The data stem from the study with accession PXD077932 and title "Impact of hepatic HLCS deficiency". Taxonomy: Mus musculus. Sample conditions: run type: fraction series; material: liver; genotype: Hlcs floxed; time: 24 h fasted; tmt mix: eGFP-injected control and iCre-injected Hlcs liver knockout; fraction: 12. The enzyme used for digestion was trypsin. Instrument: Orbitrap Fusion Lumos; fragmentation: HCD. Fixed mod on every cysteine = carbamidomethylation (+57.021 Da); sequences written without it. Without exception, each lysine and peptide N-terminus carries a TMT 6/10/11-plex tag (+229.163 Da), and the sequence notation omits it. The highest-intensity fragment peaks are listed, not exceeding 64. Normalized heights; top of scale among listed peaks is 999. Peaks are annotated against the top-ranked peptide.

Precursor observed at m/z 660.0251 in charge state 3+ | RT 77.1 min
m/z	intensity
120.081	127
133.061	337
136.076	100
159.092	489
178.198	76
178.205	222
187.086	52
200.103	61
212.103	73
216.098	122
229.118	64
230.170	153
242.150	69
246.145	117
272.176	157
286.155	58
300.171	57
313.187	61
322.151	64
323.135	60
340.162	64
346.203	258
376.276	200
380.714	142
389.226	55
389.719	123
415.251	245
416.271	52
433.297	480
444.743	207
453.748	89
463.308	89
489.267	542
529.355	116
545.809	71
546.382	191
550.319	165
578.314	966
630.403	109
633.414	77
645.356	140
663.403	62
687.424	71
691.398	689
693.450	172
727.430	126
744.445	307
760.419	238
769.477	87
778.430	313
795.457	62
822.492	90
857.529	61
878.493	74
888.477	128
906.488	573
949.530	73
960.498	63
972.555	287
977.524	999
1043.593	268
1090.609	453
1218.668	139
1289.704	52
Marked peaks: 133.061 (y1), 136.076 (imm(Y)), 159.092 (imm(W)), 200.103 (int. QA), 216.098 (int. SQ), 229.118 (y2-NH3), 230.170 (whole tag), 242.150 (int. LQ), 246.145 (y2), 272.176 (int. WI-CO), 286.155 (int. VW), 300.171 (int. WI), 313.187 (int. QAL), 415.251 (b2), 550.319 (a3), 578.314 (b3), 663.403 (a4), 691.398 (b4), 760.419 (b5-H2O), 778.430 (b5), 878.493 (a6), 888.477 (b6-H2O), 906.488 (b6), 949.530 (a7), 960.498 (b7-NH3), 977.524 (b7), 1090.609 (b8), 1218.668 (b9), 1289.704 (b10)
Peptide candidates:
  ANYLSQALQAGTVWIN	near certain
Modifications: only the fixed ones | Elemental formula: C87[13C]4H141N22[15N]O26 | Bond coverage: 11 of 15 | Source protein: Aldehyde dehydrogenase, mitochondrial (Aldh2, P47738) | Precursor neutral mass: 1977.053 Da | Termini: one end was not made by the enzyme